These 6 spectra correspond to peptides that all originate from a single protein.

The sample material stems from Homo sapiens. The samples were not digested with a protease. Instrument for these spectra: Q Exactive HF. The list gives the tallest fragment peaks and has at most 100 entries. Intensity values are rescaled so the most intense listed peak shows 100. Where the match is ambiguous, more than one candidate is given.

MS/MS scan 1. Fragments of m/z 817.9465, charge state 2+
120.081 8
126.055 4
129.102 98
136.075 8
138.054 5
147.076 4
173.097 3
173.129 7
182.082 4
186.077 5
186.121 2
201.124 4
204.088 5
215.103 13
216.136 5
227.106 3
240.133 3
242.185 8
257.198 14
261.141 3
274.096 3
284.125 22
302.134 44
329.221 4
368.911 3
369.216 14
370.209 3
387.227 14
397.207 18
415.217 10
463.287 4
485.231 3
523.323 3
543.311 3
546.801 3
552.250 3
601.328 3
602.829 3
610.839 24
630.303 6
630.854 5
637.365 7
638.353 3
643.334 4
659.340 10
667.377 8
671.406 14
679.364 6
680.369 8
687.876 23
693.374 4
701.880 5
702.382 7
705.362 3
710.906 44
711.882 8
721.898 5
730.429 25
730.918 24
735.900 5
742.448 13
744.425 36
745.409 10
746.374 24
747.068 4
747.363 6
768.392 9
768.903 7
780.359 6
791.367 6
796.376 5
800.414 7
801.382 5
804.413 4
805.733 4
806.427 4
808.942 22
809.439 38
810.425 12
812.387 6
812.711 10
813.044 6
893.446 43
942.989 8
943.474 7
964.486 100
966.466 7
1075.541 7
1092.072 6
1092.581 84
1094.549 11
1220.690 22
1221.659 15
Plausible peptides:
  VDSLKKAFSRQNIE (confidence 0.99)
Annotation: y2 (261.141); y5 (659.340); y6 (746.374); y7 (893.446); y8 (964.486); y9 (1092.581); y9(2+) (546.801); y10 (1220.690); y10(2+) (610.839); y11(2+) (667.377); y12(2+) (710.906); b2 (215.103); b3 (302.134); b4 (415.217); b5 (543.311); b6 (671.406); b7 (742.448); b11(2+) (630.854); b12(2+) (687.876); b13(2+) (744.425); y4-H2O (485.231); y9-NH3 (1075.541); y12-H2O(2+) (701.880); y12-NH3(2+) (702.382); b3-H2O (284.125); b4-H2O (397.207); b12-NH3(2+) (679.364); b13-NH3(2+) (735.900); p-H2O(2+) (808.942); p-NH3(2+) (809.439); int(SL-CO) (173.129); int(SL) (201.124); int(LK) (242.185); int(KK) (257.198); imm(F) (120.081)

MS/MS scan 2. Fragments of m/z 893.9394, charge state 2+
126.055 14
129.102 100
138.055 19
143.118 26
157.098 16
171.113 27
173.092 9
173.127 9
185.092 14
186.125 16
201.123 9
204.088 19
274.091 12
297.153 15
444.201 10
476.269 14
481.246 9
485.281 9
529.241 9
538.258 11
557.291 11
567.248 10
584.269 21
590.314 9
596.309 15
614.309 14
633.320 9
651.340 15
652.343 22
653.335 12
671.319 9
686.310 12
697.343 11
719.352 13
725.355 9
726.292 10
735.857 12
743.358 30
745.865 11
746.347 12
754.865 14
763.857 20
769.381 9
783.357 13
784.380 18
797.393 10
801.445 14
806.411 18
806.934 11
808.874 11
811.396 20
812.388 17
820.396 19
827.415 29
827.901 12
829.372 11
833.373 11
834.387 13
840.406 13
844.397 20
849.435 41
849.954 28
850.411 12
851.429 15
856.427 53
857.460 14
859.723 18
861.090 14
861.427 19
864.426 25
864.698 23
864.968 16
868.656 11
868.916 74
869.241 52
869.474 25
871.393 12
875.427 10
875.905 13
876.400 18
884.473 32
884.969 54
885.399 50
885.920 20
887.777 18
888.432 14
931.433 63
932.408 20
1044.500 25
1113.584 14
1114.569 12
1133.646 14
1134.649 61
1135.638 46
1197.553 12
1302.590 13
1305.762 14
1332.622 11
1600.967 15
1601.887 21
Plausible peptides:
  AVEGKEELPDENKSLE (confidence 0.99)
Annotation: y4 (476.269); y5 (590.314); y6 (719.352); y7 (834.387); y8 (931.433); y9 (1044.500); y11 (1302.590); y14(2+) (808.874); b2 (171.113); b5 (485.281); b6 (614.309); b7 (743.358); b8 (856.427); b11 (1197.553); b14(2+) (763.857); b15(2+) (820.396); y13-NH3(2+) (735.857); b6-H2O (596.309); b7-H2O (725.355); b14-H2O(2+) (754.865); b15-H2O(2+) (811.396); a2 (143.118)

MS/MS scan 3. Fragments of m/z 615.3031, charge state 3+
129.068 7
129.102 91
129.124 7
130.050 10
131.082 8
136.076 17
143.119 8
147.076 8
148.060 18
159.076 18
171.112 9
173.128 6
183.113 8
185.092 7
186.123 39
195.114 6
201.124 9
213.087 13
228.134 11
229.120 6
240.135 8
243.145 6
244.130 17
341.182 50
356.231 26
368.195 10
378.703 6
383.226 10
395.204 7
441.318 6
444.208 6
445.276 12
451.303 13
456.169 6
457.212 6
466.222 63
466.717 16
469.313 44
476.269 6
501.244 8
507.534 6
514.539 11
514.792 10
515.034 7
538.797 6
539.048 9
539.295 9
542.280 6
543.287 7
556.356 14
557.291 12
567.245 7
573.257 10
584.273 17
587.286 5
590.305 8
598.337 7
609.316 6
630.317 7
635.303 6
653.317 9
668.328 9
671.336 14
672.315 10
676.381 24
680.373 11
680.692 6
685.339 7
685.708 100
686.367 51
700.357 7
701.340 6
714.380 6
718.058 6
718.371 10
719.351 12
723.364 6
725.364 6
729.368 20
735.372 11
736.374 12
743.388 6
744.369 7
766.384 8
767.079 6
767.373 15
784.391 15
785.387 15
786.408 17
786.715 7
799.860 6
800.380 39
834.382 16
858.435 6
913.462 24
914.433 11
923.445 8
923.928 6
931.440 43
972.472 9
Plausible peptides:
  GAVEGKEELPDENKSLE (confidence 0.99)
Annotation: y1 (148.060); y4 (476.269); y5 (590.305); y6 (719.351); y7 (834.382); y8 (931.440); y8(2+) (466.222); y10(2+) (587.286); y13(2+) (744.369); y15(2+) (858.435); b2 (129.068); b3 (228.134); b7 (671.336); b8 (800.380); b9 (913.462); y1-H2O (130.050); y6-H2O (701.340); y8-H2O(2+) (457.212); y13-H2O(2+) (735.372); b7-H2O (653.317); int(EGKE) (444.208)

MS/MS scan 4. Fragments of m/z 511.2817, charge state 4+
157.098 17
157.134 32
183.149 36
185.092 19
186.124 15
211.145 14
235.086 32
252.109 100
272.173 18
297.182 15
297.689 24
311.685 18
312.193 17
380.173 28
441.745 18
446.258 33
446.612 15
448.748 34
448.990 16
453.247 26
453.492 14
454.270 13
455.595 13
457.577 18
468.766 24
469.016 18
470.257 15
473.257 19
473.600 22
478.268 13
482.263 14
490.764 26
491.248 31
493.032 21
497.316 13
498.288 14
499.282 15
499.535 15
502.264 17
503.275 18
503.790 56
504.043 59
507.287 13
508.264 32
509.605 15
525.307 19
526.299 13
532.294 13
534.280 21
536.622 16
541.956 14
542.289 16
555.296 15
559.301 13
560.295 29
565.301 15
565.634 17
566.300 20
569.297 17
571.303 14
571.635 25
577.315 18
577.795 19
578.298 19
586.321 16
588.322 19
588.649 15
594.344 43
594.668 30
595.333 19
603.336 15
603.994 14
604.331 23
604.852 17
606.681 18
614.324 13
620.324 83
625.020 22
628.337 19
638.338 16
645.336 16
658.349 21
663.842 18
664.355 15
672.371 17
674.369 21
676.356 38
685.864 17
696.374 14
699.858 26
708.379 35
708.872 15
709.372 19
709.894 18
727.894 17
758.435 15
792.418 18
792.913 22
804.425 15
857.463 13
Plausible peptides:
  NHQKISSGKSSPFKVSPLT (confidence 0.99)
Annotation: b2 (252.109); b3 (380.173); b4 (508.264); b6 (708.379); b9(2+) (490.764); b10(2+) (534.280); b11(2+) (577.795); b13(2+) (699.858); b14(3+) (509.605); b16(3+) (571.635); b17(3+) (603.994); y3-H2O (312.193); y5-H2O (498.288); b2-NH3 (235.086); b5-H2O (603.336); b5-NH3 (604.331); b9-NH3(2+) (482.263); b11-NH3(2+) (569.297); b15-H2O(2+) (804.425); b11(2+)+i (578.298)

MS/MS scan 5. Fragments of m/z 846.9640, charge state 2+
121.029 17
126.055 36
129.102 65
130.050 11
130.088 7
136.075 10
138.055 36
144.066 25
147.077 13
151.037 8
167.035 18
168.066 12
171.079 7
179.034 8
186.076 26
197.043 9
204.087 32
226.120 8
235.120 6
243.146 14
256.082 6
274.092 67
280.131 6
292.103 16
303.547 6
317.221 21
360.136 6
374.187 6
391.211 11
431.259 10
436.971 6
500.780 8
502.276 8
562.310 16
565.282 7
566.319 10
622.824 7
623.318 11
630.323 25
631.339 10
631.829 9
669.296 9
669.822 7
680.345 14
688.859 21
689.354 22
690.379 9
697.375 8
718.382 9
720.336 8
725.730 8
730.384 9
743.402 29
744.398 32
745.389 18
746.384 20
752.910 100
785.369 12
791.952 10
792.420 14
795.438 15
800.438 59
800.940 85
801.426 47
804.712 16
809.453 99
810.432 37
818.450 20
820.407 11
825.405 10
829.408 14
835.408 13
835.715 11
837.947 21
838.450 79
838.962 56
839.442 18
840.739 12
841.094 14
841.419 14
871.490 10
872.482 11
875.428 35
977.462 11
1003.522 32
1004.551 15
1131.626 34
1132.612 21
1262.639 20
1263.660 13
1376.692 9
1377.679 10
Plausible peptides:
  FSRQNIEKKMNKLG (confidence 0.99)
Annotation: y3 (317.221); y4 (431.259); y5 (562.310); b3 (391.211); b6 (746.384); b7 (875.428); b8 (1003.522); b8(2+) (502.276); b9 (1131.626); b9(2+) (566.319); b10(2+) (631.829); b11 (1376.692); b11(2+) (688.859); b12(2+) (752.910); b13(2+) (809.453); b3-NH3 (374.187); b10-H2O(2+) (622.824); b10-NH3(2+) (623.318); b11-NH3(2+) (680.345); b12-NH3(2+) (744.398); b13-H2O(2+) (800.438); b13-NH3(2+) (800.940); p-H2O(2+) (837.947); p-NH3(2+) (838.450); int(NK) (243.146); b11(2+)+i (689.354)

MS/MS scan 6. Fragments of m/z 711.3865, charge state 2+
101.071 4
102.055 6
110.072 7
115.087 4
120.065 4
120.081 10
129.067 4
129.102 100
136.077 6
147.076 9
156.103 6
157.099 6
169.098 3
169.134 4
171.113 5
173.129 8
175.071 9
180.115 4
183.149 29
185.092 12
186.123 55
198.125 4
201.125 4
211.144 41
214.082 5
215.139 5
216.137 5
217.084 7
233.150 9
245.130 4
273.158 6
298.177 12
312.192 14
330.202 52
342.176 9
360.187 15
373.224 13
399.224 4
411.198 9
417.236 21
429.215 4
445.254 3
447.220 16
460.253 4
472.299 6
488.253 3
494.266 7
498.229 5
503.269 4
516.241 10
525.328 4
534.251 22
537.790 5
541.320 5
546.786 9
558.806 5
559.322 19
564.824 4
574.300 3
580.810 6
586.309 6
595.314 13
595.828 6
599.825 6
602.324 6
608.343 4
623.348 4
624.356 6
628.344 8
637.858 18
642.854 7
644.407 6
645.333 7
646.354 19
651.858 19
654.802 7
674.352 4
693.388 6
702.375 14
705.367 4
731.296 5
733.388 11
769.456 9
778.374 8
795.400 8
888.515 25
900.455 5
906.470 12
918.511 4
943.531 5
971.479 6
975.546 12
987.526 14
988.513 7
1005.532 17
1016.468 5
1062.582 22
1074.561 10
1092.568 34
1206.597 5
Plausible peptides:
  SSGKSSPFKVSPLT (confidence 0.99)
Annotation: y1 (120.065); y2 (233.150); y3 (330.202); y4 (417.236); y6 (644.407); y8 (888.515); y9 (975.546); y10 (1062.582); y12(2+) (624.356); b2 (175.071); b4 (360.187); b5 (447.220); b6 (534.251); b8 (778.374); b9 (906.470); b10 (1005.532); b10(2+) (503.269); b11 (1092.568); b11(2+) (546.786); b12(2+) (595.314); b13(2+) (651.858); y1-H2O (102.055); y2-H2O (215.139); y3-H2O (312.192); y4-H2O (399.224); b3-H2O (214.082); b4-H2O (342.176); b5-H2O (429.215); b6-H2O (516.241); b10-H2O (987.526); b10-NH3 (988.513); b10-H2O(2+) (494.266); b11-H2O (1074.561); b11-H2O(2+) (537.790); b12-H2O(2+) (586.309); b13-H2O(2+) (642.854); a2 (147.076); p-H2O(2+) (702.375); int(SP-CO) (157.099); int(PL-CO) (183.149); int(SP) (185.092); int(GK) (186.123); int(PL) (211.144); int(PF) (245.130); int(SGK) (273.158); int(SPL) (298.177); int(PFK) (373.224); int(SPFK) (460.253); int(PFKVS) (559.322); imm(F) (120.081)

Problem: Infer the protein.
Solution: Caveolae-associated protein 2 (CAVIN2, O95810).

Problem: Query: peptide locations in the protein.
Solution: GAVEGKEELPDENKSLE (178-194), AVEGKEELPDENKSLE (179-194), VDSLKKAFSRQNIE (239-252), FSRQNIEKKMNKLG (246-259), NHQKISSGKSSPFKVSPLT (278-296), SSGKSSPFKVSPLT (283-296).

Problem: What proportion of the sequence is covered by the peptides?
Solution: 57 of 425 residues (13%).